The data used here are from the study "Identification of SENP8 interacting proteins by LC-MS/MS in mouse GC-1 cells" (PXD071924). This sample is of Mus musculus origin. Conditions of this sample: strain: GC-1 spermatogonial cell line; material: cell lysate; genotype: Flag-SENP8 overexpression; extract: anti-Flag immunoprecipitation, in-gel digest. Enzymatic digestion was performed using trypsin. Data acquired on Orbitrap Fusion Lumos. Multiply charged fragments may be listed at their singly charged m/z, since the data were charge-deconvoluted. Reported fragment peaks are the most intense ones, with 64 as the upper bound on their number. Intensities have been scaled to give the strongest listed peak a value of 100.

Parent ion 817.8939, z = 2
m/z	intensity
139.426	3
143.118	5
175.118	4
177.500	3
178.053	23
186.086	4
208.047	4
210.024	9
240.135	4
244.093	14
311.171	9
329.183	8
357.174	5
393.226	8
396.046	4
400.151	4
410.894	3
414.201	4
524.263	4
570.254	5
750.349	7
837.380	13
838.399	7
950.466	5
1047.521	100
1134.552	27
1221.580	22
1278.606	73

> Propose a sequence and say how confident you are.
ADGIGSSPLSNQDAFR
Confidence: 99%

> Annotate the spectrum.
175.118 → y1
393.226 → y3
750.349 → y6
837.380 → y7
950.466 → y8
1047.521 → y9
524.263 → y9^2+
1134.552 → y10
1221.580 → y11
1278.606 → y12
244.093 → b3
357.174 → b4
414.201 → b5
570.254 → b7-H2O
329.183 → a4

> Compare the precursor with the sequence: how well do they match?
Expected m/z 817.8921; deviation +2.2 ppm.